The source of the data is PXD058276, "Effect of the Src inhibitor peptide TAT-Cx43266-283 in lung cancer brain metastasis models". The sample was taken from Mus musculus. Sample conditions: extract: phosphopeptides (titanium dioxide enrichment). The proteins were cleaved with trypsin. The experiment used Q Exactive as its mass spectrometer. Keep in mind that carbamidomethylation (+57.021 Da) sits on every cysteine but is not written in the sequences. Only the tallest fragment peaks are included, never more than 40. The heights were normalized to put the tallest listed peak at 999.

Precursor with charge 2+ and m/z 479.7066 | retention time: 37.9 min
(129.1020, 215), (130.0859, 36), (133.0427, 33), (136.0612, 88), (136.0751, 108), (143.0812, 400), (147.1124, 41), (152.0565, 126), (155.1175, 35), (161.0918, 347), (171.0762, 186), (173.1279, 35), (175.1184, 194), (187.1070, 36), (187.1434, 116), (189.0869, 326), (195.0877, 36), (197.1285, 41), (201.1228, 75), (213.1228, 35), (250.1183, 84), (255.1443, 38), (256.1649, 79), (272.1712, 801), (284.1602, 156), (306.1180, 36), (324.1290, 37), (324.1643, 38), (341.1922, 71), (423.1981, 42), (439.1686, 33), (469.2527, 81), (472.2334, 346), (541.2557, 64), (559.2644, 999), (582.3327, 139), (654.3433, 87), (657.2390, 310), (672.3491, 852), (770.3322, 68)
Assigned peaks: 175.1184 -> y1 +R, 272.1712 -> y2 +P, 439.1686 -> y3 +S(ph), 657.2390 -> y5 +SM, 770.3322 -> y6 +L, 189.0869 -> b2 +ST, 255.1443 -> y2-NH3, 341.1922 -> y3-H3PO4, 472.2334 -> y4-H3PO4, 559.2644 -> y5-H3PO4, 672.3491 -> y6-H3PO4, 171.0762 -> b2-H2O, 284.1602 -> b3-H2O, 161.0918 -> a2, 173.1279 -> int. LS-CO, 201.1228 -> int. LS
Shortlist:
1) STLSMS(ph)PR, 99%
Formula: C35H64N11O16PS; Calculated mass: 957.3991 Da; Precursor mass error: -0.5 ppm; Explained intensity: 70%; Source protein: Protein phosphatase 1 regulatory subunit 1A (Ppp1r1a, Q9ERT9); Protein positions: 62-69; Neutral mass: 957.399 Da